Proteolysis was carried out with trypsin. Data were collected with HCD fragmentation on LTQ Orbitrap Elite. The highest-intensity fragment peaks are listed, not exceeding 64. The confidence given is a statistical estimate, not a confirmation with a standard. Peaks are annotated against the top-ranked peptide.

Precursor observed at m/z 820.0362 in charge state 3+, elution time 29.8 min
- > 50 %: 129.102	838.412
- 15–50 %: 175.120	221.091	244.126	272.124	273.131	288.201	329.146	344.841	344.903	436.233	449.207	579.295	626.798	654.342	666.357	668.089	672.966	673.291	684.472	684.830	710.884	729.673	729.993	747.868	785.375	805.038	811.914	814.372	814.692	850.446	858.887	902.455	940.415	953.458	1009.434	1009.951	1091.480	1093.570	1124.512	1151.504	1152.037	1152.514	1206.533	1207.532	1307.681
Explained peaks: 129.102 = a1, 838.412 = y7, 1124.512 = y10, 940.415 = y16²⁺, 666.357 = y5, 329.146 = b3, 272.124 = b2, 579.295 = b5, 858.887 = y15²⁺, 626.798 = y11²⁺, 1151.504 = y20²⁺, 814.372 = precursor-NH3³⁺, 1091.480 = b9, 175.120 = y1, 244.126 = a2
Match: [Carbamidomethyl]-VDGLHYFSDDKGNDGDQTYVR (0.80)
Neutral mass: 2457.087 Da